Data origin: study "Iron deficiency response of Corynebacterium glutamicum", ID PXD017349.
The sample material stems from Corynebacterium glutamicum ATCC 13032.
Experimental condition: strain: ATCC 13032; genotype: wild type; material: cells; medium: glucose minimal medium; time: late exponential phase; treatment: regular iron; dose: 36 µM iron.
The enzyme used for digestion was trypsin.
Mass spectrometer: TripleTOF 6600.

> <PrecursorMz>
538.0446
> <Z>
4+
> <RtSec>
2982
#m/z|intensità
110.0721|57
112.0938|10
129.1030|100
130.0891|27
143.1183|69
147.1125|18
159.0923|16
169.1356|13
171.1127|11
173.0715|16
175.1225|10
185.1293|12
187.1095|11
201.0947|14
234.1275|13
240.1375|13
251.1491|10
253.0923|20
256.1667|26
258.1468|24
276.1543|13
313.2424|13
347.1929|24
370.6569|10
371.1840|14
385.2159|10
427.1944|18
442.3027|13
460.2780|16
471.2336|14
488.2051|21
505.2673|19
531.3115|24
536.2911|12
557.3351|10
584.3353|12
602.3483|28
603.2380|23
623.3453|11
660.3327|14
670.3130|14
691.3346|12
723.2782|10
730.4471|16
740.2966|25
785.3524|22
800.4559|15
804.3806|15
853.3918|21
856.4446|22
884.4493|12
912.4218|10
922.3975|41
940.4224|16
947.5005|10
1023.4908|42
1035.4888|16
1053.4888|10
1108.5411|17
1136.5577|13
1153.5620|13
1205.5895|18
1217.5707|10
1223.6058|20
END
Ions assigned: 147.1125 -> y1; 276.1543 -> y2; 347.1929 -> y3; 460.2780 -> y4; 531.3115 -> y5; 602.3483 -> y6; 730.4471 -> y7; 171.1127 -> b2; 536.2911 -> b5; 1023.4908 -> b9; 1136.5577 -> b10; 1223.6058 -> b11; 129.1030 -> y1-H2O; 258.1468 -> y2-H2O; 584.3353 -> y6-H2O; 856.4446 -> y16-NH3²⁺; 1205.5895 -> b11-H2O; 143.1183 -> a2; 256.1667 -> int. AAL; 110.0721 -> imm(H)
Best hit: GIIHDSREDLSPVKAALAEK
Est. probability: 0.99
Alternative assignments: none close
Monoisotopic mass: 2148.1539 Da
Precursor error: -2.1 ppm
Protein: Malic enzyme (Cgl3007, Q8NLD5)
Protein positions: 226-245
Measured neutral mass: 2148.149 Da